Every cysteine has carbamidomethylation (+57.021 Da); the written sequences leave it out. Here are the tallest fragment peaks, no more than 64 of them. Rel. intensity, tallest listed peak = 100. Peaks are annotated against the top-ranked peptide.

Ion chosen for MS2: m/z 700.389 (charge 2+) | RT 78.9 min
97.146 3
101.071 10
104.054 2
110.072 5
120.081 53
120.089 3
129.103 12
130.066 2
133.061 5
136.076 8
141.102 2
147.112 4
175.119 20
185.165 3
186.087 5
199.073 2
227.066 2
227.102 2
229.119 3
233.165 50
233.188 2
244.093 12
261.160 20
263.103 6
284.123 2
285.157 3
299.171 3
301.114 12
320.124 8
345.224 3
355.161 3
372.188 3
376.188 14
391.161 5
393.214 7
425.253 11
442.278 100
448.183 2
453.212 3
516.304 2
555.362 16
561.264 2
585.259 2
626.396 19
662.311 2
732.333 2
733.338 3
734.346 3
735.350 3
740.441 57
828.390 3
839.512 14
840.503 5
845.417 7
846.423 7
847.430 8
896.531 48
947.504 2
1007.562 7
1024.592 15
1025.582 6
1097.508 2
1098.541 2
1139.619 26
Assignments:
ion	m/z
y1 +R	175.119
y3 +GI	345.224
y4 +P	442.278
y5 +I	555.362
y6 +A	626.396
y7 +N	740.441
y8 +V	839.512
y9 +G	896.531
y10 +Q	1024.592
y11 +D	1139.619
b2 +LF	261.160
b3 +D	376.188
b5 +QG	561.264
b8 +VNA	845.417
y4-NH3	425.253
y10-NH3	1007.562
b8-NH3	828.390
a2	233.165
internal QG	186.087
internal DQ	244.093
internal FD	263.103
internal QGV	285.157
internal NAI	299.171
internal DQG	301.114
internal FDQ	391.161
internal FDQG	448.183
immonium Q	101.071
immonium F	120.081
b8 13C	846.423
Candidate: LFDQGVNAIPGIR, 0.99
Chemical formula: C63H102N18O18
Calculated monoisotopic mass: 1398.7619 Da
Matched intensity: 81%
Backbone bonds with an ion: 10 of 12
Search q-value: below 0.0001
Precursor neutral mass: 1398.763 Da
Order taken from the database: L1-F2, G11-I12

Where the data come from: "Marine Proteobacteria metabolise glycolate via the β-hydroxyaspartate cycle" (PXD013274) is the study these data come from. The sample is from Paracoccus denitrificans PD1222. Sample conditions: strain: PD1222; material: cells; time: mid-exponential phase; extract: SDS lysate, tryptic peptides (SP3). The peptides come from proteins digested with trypsin. Which instrument? Q Exactive.